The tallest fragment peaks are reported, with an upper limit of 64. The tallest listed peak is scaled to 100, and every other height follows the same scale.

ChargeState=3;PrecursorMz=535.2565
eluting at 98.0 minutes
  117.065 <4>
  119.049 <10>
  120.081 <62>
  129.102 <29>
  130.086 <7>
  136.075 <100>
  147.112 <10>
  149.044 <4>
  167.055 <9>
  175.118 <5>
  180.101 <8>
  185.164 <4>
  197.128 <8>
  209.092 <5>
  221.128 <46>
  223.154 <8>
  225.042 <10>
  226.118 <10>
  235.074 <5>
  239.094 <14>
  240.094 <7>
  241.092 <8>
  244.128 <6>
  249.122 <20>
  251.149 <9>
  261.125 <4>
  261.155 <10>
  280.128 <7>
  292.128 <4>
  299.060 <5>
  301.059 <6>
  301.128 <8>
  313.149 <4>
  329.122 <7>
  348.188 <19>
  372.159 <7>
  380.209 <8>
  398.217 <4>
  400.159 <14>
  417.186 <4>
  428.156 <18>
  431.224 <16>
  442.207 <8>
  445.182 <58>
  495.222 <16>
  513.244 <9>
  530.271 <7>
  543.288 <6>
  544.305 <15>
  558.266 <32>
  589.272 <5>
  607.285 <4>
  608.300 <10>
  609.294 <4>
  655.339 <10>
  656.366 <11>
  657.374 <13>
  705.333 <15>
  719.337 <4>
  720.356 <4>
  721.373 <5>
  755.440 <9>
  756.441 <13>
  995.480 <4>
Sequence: [Carbamidomethyl]-SYHIFYQIM[Oxidation]SNK (weak, 60%); else SYH[Carbamidomethyl]IFYQIM[Oxidation]SNK (very weak, 10%); else anything else (very weak, 30%)
Measured neutral mass: 1602.748 Da
Ion assignments (best match): 117.065: a1; 120.081: immonium F; 129.102: y1-18; 130.086: y1-17; 136.075: immonium Y; 147.112: y1; 223.154: int(HI-28); 235.074: int(M[Oxidation]S); 244.128: y2-17; 251.149: int(HI); 261.125: int(IM[Oxidation]); 261.155: y2; 280.128: a2; 292.128: int(YQ); 301.128: int(YH); 348.188: y3; 398.217: int(HIF); 417.186: a3; 431.224: y4-64; 445.182: b3; 495.222: y4; 530.271: a4; 544.305: y5-64; 558.266: b4; 608.300: y5; 705.333: b5; 719.337: y6-17

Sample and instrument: The sample derives from Mus musculus. The sample: material: quadriceps muscle; genotype: CARM1 muscle knockout; extract: monomethyl arginine immunoaffinity enrichment. Digestion enzyme: trypsin. Spectra were recorded on Q Exactive HF using HCD fragmentation.